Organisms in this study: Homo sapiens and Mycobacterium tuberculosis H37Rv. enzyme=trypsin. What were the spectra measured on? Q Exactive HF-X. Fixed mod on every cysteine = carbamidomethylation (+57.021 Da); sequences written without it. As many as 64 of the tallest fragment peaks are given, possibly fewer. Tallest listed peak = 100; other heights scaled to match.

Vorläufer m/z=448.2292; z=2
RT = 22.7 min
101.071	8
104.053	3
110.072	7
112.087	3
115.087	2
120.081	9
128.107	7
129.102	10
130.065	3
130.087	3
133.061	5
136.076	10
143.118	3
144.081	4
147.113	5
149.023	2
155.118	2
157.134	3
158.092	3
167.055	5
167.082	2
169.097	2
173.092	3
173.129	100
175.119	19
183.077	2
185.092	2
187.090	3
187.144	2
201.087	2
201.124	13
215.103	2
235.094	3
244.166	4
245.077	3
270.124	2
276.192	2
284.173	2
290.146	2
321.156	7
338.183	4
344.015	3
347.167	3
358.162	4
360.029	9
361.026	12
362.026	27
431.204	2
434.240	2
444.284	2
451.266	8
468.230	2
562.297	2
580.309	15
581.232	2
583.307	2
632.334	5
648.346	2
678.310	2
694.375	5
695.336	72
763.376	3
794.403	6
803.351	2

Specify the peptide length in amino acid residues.
7 residues.

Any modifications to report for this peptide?
No, there is none to report.

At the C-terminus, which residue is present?
R = arginine.

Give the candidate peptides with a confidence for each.
TVDELYR
Match probability: 99%

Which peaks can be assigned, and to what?
112.087	imm. R-NH3
136.076	imm. Y
158.092	y_1-NH3
173.129	a_2
175.119	y_1
201.124	b_2
215.103	int. VD
245.077	int. DE
321.156	y_2-NH3
338.183	y_2
358.162	int. DEL
434.240	y_3-NH3
451.266	y_3
562.297	y_4-H2O
580.309	y_4
678.310	y_5-NH3
695.336	y_5
794.403	y_6

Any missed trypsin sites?
It has none.

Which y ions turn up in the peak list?
y1, y2, y3, y4, y5 and y6.

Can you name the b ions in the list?
b2.